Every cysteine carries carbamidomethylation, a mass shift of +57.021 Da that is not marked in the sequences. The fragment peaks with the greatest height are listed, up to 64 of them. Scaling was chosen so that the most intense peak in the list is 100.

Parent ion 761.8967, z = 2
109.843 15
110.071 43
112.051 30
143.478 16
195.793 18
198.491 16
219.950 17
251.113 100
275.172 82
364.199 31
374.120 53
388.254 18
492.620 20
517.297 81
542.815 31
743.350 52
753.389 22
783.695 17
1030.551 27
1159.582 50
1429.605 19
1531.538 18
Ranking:
1. [Acetyl]-AHIEKQAGELQEK (strong, 90%)
Mods: acetylation on the N-terminus
Molecular formula: C65H107N19O23
Theoretical neutral mass: 1521.7787 Da
Bond coverage: 4 of 12
Protein match: Small ribosomal subunit protein uS5 (rpsE, P0A7W3)
Protein positions: 2-14
Precursor neutral mass: 1521.779 Da
Residues the ladder does not order: A1-H2, K5-E9, L10-K13
Peaks accounted for: Imm-H (110.071), b2 (251.113), b3 (364.199), y4 (517.297), y9 (1030.551), y10 (1159.582)

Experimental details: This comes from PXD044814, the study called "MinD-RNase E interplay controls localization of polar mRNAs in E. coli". Sample origin: Escherichia coli. Sample details: strain: chi1488 (minicell-producing); material: minicells (cell poles); extract: anti-GFP pull-down of MS2-GFP-bound RNA, on-bead tryptic digest. The protein sample was treated with trypsin for digestion. MS used: Q Exactive Plus. Note that fragments of known charge are reported as if singly charged.